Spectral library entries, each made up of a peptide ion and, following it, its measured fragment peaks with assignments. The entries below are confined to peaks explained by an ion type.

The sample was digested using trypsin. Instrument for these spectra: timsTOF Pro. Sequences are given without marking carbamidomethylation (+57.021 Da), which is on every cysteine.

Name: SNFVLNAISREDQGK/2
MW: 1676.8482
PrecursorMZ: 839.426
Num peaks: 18
315.162 2 y3-NH3+
349.153 5 b3+
448.212 5 b4+
665.354 5 y12++
730.359 2 y13-NH3++
732.352 2 y6+
819.383 11 y7+
859.460 2 b8+
932.468 7 y8+
986.485 3 y9-NH3+
1003.502 5 y9+
1102.569 2 b10+
1117.547 9 y10+
1213.620 2 b11-H2O+
1230.635 12 y11+
1346.656 3 b12+
1347.659 4 b12+ M+1
1677.842 100 parent+
Reliability: confident

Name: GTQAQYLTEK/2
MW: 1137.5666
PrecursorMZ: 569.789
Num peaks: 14
341.139 9 b4-NH3+
377.202 26 y3+
472.272 11 y4-H2O+
490.283 26 y4+
532.761 15 y9-NH3++
561.282 8 parent-NH3++
635.334 9 y5-H2O+
653.348 48 y5+
763.396 10 y6-H2O+
764.388 43 y6-NH3+
781.400 41 y6+
852.445 100 y7+
963.478 56 y8-NH3+
1138.564 10 parent+
Reliability: confident